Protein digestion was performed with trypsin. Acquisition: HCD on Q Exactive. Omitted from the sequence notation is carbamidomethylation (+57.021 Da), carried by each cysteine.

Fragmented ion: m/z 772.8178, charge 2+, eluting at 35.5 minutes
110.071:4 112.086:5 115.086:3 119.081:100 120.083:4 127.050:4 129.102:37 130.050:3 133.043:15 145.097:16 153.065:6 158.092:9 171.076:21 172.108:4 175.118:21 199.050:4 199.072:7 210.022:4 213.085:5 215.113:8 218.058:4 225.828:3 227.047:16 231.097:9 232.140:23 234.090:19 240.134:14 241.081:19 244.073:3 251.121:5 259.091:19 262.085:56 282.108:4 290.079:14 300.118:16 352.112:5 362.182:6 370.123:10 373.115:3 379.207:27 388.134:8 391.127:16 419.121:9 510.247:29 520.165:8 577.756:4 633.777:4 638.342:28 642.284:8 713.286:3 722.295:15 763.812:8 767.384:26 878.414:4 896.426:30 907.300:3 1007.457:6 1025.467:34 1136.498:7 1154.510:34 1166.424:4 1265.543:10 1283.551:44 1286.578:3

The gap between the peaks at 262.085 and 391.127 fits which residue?
Subtraction gives 129.042, which matches the residue mass of glutamate (E) (129.043).

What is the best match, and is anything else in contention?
{"TCEEEEEKMFGR": "almost certain"}

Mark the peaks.
* 112.086 = imm. R-NH3
* 120.083 = imm. F
* 133.043 = imm. C(cam)
* 158.092 = y1-NH3
* 175.118 = y1
* 215.113 = y2-NH3
* 231.097 = int EE-CO
* 232.140 = y2
* 234.090 = a2
* 241.081 = int EE-H2O
* 244.073 = b2-H2O
* 259.091 = int EE
* 262.085 = b2
* 290.079 = int CE
* 362.182 = y3-NH3
* 370.123 = int EEE-H2O
* 373.115 = b3-H2O
* 379.207 = y3
* 388.134 = int EEE
* 391.127 = b3
* 419.121 = int CEE
* 510.247 = y4
* 520.165 = b4
* 577.756 = y9^2
* 638.342 = y5
* 642.284 = y10^2
* 713.286 = y11-H2O^2
* 722.295 = y11^2
* 763.812 = precursor-H2O^2
* 767.384 = y6
* 878.414 = y7-H2O
* 896.426 = y7
* 907.300 = b7
* 1007.457 = y8-H2O
* 1025.467 = y8
* 1136.498 = y9-H2O
* 1154.510 = y9
* 1166.424 = b9
* 1265.543 = y10-H2O
* 1283.551 = y10